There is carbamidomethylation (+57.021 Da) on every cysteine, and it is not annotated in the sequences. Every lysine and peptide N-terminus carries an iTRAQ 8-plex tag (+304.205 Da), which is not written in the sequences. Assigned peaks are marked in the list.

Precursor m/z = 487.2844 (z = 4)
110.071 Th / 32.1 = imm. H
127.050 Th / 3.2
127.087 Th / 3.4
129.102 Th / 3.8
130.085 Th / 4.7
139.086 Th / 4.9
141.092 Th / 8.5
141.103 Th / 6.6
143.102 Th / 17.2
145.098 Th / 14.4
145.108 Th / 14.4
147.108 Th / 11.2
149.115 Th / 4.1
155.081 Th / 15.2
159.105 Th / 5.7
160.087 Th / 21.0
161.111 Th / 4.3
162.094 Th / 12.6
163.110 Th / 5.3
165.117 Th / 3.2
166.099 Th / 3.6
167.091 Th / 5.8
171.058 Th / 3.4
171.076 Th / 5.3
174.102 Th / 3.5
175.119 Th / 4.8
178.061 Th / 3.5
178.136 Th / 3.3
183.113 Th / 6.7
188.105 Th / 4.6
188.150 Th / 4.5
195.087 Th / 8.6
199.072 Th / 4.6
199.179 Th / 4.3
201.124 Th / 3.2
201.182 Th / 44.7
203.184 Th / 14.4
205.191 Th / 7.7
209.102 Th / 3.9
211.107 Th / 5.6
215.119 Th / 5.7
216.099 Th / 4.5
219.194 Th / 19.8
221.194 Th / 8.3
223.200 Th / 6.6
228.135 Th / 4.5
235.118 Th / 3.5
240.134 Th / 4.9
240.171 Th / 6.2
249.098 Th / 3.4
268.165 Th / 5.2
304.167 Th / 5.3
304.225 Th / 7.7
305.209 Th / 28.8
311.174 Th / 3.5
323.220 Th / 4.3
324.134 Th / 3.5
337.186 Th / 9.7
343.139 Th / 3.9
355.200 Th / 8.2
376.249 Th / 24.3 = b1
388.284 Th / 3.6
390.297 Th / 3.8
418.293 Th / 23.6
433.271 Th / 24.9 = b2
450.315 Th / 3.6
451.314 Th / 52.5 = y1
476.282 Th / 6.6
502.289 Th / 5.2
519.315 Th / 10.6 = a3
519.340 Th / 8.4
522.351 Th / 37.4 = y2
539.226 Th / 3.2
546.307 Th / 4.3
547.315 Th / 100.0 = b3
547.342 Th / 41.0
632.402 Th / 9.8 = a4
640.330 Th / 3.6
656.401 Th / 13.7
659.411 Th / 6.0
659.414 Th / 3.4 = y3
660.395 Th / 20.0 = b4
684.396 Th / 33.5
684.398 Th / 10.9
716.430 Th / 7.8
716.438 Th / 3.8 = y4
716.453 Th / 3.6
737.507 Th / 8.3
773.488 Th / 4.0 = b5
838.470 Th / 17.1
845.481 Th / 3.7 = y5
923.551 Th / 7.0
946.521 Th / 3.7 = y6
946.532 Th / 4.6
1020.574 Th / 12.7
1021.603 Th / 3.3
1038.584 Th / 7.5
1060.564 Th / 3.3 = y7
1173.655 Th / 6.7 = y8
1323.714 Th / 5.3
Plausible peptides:
1. AGNILLNTEGHAK: near certain
Modifications: only the fixed ones | Calculated mass: 1945.1206 Da | Error: -6.2 ppm | Bonds covered: 12 of 12 | Observed mass: 1945.108 Da | Order not fixed by the main ion series: none

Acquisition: Organism(s): Mus musculus. Conditions of this sample: material: cultured fibroblast cells; time: 24 h treatment; medium: DMEM with 10% fetal bovine serum; mixed in run: normal NIH-3T3 and Ras-transformed NIH-3T3 cells treated with vehicle (DMSO), geldanamycin, PU-H71 or pochoxime A. Proteolytic enzyme: trypsin. MS used: TripleTOF 5600.